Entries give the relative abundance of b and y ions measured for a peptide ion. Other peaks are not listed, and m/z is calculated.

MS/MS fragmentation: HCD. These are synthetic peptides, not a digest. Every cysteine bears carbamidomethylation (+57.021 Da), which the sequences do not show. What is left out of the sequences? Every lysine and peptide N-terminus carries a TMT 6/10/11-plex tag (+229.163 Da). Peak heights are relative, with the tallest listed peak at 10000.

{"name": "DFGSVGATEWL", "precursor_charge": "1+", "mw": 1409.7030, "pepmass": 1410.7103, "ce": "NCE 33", "masses": [318.1812,345.1971,492.2656,549.2870,636.3190,735.3875,792.4089,863.4460,964.4937,1066.5204,1093.5364,1279.6156], "heights": [500,4600,2500,3101,10000,6699,7500,7402,4299,200,7100,2100], "annotation": ["y2","b1","b2","b3","b4","b5","b6","b7","b8","y10","b9","b10"]}

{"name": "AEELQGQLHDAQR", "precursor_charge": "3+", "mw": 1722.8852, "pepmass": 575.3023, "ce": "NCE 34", "masses": [175.1190,301.2073,303.1775,313.6539,370.1959,374.2146,430.2499,434.2252,462.7359,489.2416,526.7653,559.2925,583.3073,618.3327,626.3005,672.3766,675.8462,711.3647,739.3846,775.3940,800.4351,857.4566,867.4431,924.4646,985.5152,1052.5232,1098.5992], "heights": [2800,900,600,6499,1600,5400,2200,200,1300,5200,300,10000,200,200,6001,4900,500,100,2200,200,1300,1100,400,1600,1200,200,400], "annotation": ["y1","b1","y2","y5²⁺","y6²⁺","y3","b2","y7²⁺","y8²⁺","y4","y9²⁺","b3","y10²⁺","b9²⁺","y5","b4","b10²⁺","b11²⁺","y6","b12²⁺","b5","b6","y7","y8","b7","y9","b8"]}

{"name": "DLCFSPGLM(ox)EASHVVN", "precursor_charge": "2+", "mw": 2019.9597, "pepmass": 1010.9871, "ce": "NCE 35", "masses": [133.0608,345.1971,458.2812,468.2565,555.2885,618.3119,765.3802,845.8920,852.4123,895.4261,944.9604,1006.4865,1119.5706,1266.6060,1395.6486,1466.6857,1553.7178], "heights": [400,3501,1600,1300,400,2600,3701,1899,10000,1400,400,2900,3701,700,500,900,900], "annotation": ["y1","b1","b2","y4","y5","b3","b4","b13²⁺","b5","b14²⁺","b15²⁺","b7","b8","b9","b10","b11","b12"]}

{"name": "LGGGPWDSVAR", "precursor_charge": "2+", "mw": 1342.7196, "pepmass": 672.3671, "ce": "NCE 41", "masses": [175.1190,246.1561,343.2543,345.2245,400.2757,432.2565,457.2972,514.3187,547.2834,611.3714,733.3628,797.4507,830.4155,887.4370,912.4777,944.4584,999.5097,1001.4799,1098.5781], "heights": [5400,800,2100,400,1100,10000,1200,5898,600,300,100,900,600,500,3899,700,1700,2800,400], "annotation": ["y1","y2","b1","y3","b2","y4","b3","b4","y5","b5","y6","b6","y7","y8","b7","y9","b8","y10","b9"]}

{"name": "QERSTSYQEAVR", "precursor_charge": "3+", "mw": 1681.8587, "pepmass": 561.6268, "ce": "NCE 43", "masses": [175.1190,274.1874,322.1899,345.2245,358.2288,383.1981,416.2297,459.7458,474.2671,487.2714,541.2774,598.8046,602.3256,605.3067,663.3259,669.8280,705.3466,765.3890,852.4210,918.4843,953.4687,1040.5007,1081.5476,1209.6061], "heights": [10000,700,1000,2700,2800,300,200,1899,2000,2500,1801,400,2100,3799,200,2600,200,1801,1801,400,1000,1300,400,200], "annotation": ["y1","y2","b3²⁺","y3","b1","y6²⁺","b5²⁺","b6²⁺","y4","b2","b7²⁺","y10²⁺","y5","b8²⁺","y11²⁺","b9²⁺","b10²⁺","y6","y7","b6","y8","y9","b7","b8"]}

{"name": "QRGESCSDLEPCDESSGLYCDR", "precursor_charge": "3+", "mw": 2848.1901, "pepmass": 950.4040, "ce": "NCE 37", "masses": [175.1190,290.1459,350.7006,358.2288,394.2166,450.1765,474.2320,514.3299,517.7480,575.2614,613.2399,631.8035,696.3248,700.3940,726.3239,729.7849,744.8511,783.3454,870.3774,882.3799,946.9012,957.4095,1034.4886,1086.4520,1149.5156,1201.4790,1262.5996,1361.5096,1391.6422,1458.5624,1587.6050,1700.6891], "heights": [1200,200,300,200,200,300,200,100,300,10000,500,1300,2500,200,200,500,200,700,800,500,100,1500,100,1500,1899,1000,300,800,1100,2300,100,100], "annotation": ["y1","y2","b4²⁺","b1","b5²⁺","y3","b6²⁺","b2","b7²⁺","b8²⁺","y4","b9²⁺","b10²⁺","b4","y5","y12²⁺","b11²⁺","y6","y7","b13²⁺","b14²⁺","y8","b7","y9","b8","y10","b9","y11","b10","y12","y13","y14"]}

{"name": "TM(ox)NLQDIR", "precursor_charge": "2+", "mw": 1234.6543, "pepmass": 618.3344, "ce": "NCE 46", "masses": [175.1190,266.1479,288.2030,331.2179,403.2299,478.2533,531.2885,592.2962,644.3726,705.3802,758.4155], "heights": [7598,200,10000,1700,500,400,300,900,300,200,400], "annotation": ["y1","y4²⁺","y2","b1","y3","b2","y4","b3","y5","b4","y6"]}